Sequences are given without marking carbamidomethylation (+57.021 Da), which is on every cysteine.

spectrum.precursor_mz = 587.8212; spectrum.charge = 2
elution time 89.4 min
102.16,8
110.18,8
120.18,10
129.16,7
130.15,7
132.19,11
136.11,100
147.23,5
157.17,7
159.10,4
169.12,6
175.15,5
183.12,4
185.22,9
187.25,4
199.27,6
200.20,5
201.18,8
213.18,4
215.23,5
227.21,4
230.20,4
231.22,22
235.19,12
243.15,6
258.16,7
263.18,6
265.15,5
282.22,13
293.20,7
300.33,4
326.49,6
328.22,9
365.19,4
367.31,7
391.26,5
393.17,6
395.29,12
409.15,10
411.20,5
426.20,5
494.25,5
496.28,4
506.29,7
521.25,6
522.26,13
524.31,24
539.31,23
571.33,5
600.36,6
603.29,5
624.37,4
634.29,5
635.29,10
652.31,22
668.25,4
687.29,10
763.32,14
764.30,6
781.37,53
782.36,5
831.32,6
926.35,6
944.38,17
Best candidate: QEPALIEYVI
Match confidence: 99%
Alternatives: none close
PTMs: none; Monoisotopic mass: 1173.6281 Da; Cleavages seen: 7 of 9; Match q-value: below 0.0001; Observed mass: 1173.628 Da
Explained peaks: 132.19 = y1, 136.11 = imm. Y, 213.18 = y2-H2O, 230.20 = a2, 231.22 = y2, 258.16 = b2, 409.15 = b4-NH3, 426.20 = b4, 521.25 = b5-H2O, 522.26 = b5-NH3, 539.31 = b5, 634.29 = b6-H2O, 635.29 = b6-NH3, 652.31 = b6, 763.32 = b7-H2O, 781.37 = b7, 782.36 = b7 13C, 926.35 = b8-H2O, 944.38 = b8

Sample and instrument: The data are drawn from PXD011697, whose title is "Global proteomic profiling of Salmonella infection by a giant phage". Species sampled: Salmonella phage SPN3US. Recorded for this sample: material: cells; medium: M9CA medium with glucose. Enzyme: trypsin. Spectrometer: Orbitrap Fusion Lumos. The fragment scans are low resolution (about ±0.5 m/z).